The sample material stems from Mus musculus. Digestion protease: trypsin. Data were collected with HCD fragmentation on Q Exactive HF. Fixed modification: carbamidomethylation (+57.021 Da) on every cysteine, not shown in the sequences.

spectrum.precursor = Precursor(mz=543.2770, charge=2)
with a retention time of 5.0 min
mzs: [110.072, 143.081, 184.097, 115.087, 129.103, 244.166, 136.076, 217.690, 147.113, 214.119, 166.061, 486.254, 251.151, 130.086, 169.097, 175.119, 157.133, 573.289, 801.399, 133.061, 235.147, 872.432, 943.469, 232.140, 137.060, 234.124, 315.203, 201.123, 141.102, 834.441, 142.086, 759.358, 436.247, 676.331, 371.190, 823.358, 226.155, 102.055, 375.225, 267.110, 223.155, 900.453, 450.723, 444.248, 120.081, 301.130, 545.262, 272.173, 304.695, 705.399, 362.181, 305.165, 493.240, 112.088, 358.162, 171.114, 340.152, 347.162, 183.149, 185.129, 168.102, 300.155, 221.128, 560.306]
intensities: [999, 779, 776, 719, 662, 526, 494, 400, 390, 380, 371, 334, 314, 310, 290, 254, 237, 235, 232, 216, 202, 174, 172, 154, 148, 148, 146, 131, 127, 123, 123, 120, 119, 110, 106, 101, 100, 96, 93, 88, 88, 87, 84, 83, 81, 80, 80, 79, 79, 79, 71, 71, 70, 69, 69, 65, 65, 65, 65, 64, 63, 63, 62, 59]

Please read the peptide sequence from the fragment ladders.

Neutral mass 1084.539 Da (precursor m/z 543.2770, 2+).

We read the y series from the C-terminus, starting from water plus a proton (19.018):
y1 147.113: +128.095 = K
y2 244.166: +97.053 = P
y3 315.203: +71.037 = A
y4 444.248: +129.045 = E
y5 573.289: +129.041 = E
y? 801.399: +228.110 = a gap that fits D + L/I, or E + V, or M + P (order open)
y? 872.432: +71.033 = A
y? 943.469: +71.037 = A
Step from the last y ion to MH+: 142.08 = a mass that would fit A + A

b-ion series, N-terminus onward, starting at 1.007 (a proton):
b2 143.081: +142.074 = a mass that would fit A + A
b3 214.119: +71.038 = A

Combined: <gap 142.074>AA<gap 228.110>EEAPK. These steps give only the mass of each gap.

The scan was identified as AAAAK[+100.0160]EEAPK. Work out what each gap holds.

142.074 Da is AA, whose residues add up to 142.074.
228.110 Da is K[+100.0160], whose residues add up to 228.111.
Peptide mass: 1084.540 Da (calculated).

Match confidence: confident
Peaks accounted for: {"102.06": "imm(E)", "115.09": "a2", "129.10": "y1-H2O", "130.09": "y1-NH3", "143.08": "b2", "147.11": "y1", "214.12": "b3", "226.16": "y2-H2O", "244.17": "y2", "315.20": "y3", "371.19": "AAK[+100.0160] internal", "444.25": "y4", "573.29": "y5", "801.40": "y6", "872.43": "y7", "943.47": "y8"}